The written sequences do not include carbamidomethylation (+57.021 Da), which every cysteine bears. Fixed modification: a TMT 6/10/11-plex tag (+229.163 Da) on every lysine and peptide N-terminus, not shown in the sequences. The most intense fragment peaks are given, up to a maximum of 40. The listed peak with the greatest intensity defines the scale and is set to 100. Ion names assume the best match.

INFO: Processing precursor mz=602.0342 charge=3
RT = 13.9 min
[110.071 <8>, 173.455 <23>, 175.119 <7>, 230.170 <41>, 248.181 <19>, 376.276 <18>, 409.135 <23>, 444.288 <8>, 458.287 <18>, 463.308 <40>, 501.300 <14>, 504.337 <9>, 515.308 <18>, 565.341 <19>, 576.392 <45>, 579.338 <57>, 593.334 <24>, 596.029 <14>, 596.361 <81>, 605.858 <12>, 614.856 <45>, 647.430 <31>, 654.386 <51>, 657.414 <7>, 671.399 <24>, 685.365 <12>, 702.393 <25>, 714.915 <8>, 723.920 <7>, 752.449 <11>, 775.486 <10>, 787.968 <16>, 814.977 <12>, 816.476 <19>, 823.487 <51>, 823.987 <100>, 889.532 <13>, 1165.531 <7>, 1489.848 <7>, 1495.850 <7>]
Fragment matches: tag ion (230.170), y1 (376.276), b4++ (458.287), y2 (463.308), b5++ (515.308), y3 (576.392), b6++ (579.338), precursor-H2O+++ (596.029), precursor-NH3+++ (596.361), b7++ (614.856), y4 (647.430), b8++ (671.399), b9++ (714.915), y9++ (752.449), y5 (775.486), y6 (889.532)
Rank 1: AKQENQALSK (confidence 0.99)
Chemical formula: C70[13C]12H141N18[15N]3O23 | Error: -0.8 ppm | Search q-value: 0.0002 | Protein: Testis-specific gene 10 protein (TSGA10, Q9BZW7) | Protein positions: 364-373 | Species: Homo sapiens | Stretches of unproven order: K2-E4

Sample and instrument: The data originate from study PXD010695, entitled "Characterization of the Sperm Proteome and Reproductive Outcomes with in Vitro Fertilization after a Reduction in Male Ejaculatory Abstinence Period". The sample derives from Homo sapiens. The proteins had been digested by trypsin. Recorded with HCD fragmentation (instrument: Orbitrap Fusion).